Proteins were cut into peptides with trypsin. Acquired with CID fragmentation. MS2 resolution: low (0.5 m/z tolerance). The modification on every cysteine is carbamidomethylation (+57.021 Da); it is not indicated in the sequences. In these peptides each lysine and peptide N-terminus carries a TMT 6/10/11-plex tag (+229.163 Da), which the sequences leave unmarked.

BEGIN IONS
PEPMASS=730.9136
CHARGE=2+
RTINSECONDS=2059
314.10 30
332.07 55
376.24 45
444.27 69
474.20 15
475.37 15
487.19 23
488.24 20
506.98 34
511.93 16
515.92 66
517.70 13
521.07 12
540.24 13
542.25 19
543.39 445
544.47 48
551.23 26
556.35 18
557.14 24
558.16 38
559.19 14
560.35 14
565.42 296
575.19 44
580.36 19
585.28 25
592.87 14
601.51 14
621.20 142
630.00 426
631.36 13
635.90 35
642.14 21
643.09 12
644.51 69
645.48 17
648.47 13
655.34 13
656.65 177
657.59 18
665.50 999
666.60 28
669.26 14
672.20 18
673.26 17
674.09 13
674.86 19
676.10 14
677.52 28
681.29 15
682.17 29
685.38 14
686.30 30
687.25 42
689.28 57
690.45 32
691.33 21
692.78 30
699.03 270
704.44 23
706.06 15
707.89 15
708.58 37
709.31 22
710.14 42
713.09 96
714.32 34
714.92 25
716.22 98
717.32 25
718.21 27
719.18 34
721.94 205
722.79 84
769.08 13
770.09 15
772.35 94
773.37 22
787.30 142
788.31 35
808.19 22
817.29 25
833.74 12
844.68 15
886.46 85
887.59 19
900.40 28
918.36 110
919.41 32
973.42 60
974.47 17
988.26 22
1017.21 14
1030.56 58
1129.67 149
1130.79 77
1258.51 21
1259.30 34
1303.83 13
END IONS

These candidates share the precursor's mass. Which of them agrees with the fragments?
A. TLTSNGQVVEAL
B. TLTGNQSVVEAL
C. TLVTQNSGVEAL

Choice C, TLVTQNSGVEAL. Matched b and y ion counts: 8 for A, 9 for B and 16 for C.

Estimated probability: 99%
Fragment annotation: 314.10 -> y3-H2O+, 332.07 -> y3+, 444.27 -> b2+, 543.39 -> b3+, 544.47 -> b3+ isotope, 575.19 -> y6+, 644.51 -> b4+, 645.48 -> b4+ isotope, 689.28 -> y7+, 690.45 -> y7+ isotope, 721.94 -> precursor-H2O++, 772.35 -> b5+, 773.37 -> b5+ isotope, 817.29 -> y8+, 886.46 -> b6+, 887.59 -> b6+ isotope, 900.40 -> y9-H2O+, 918.36 -> y9+, 919.41 -> y9+ isotope, 973.42 -> b7+, 974.47 -> b7+ isotope, 1030.56 -> b8+, 1129.67 -> b9+, 1130.79 -> b9+ isotope, 1258.51 -> b10+